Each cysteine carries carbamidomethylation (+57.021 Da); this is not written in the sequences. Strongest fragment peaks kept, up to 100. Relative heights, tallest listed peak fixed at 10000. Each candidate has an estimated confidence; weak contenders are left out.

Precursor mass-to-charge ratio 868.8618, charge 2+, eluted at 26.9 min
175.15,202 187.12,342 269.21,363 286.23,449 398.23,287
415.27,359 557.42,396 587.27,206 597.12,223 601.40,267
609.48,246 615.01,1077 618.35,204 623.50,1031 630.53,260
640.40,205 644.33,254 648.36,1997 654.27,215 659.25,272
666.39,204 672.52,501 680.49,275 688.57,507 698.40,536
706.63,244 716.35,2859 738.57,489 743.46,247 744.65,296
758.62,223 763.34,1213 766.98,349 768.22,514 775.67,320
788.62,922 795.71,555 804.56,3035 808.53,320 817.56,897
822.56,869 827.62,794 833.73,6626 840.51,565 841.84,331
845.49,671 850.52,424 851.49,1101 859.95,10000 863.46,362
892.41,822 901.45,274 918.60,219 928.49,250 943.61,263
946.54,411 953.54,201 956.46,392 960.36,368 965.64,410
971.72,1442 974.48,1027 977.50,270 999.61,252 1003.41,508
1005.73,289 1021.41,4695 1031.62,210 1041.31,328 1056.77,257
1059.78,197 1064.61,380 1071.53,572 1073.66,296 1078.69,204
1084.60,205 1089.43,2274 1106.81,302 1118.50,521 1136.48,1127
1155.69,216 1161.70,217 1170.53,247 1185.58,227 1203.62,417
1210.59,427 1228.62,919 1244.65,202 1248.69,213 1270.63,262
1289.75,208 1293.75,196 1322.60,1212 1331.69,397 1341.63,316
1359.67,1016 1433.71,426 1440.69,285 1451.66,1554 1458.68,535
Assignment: EREWDEEDRMVGEG [high]
Modified residues: none
Molecular formula: C70H105N21O29S
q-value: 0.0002
Order not fixed by the main ion series: M10-G14
Ions assigned: y2-H2O = 187.12 | b2-NH3 = 269.21 | b2 = 286.23 | b3-NH3 = 398.23 | b3 = 415.27 | b4 = 601.40 | b9^2 = 623.50 | y6 = 648.36 | b5-H2O = 698.40 | b5 = 716.35 | y7 = 763.34 | y13^2 = 804.56 | b13-H2O^2 = 822.56 | b6 = 845.49 | precursor-H2O^2 = 859.95 | y8 = 892.41 | b7-H2O = 956.46 | b7 = 974.48 | y9-H2O = 1003.41 | y9 = 1021.41 | b8-H2O = 1071.53 | b8 = 1089.43 | y10-H2O = 1118.50 | y10 = 1136.48 | b9-NH3 = 1228.62 | y11 = 1322.60 | b10-NH3 = 1359.67 | y12-H2O = 1433.71 | y12 = 1451.66 | b11-NH3 = 1458.68

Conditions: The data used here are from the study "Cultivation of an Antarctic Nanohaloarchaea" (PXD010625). Conditions of this sample: run type: fraction series; organism: Candidatus Nanohaloarchaeum antarcticus with Halorubrum lacusprofundi (enrichment co-culture); material: cells (whole cell protein extract); extract: SDS-PAGE gel slice, in-gel trypsin digest; fraction: gel slice 52-95 kDa. The digest was prepared with trypsin. Spectrometer: Orbitrap Fusion Lumos. Fragment m/z values are accurate only to about 0.5.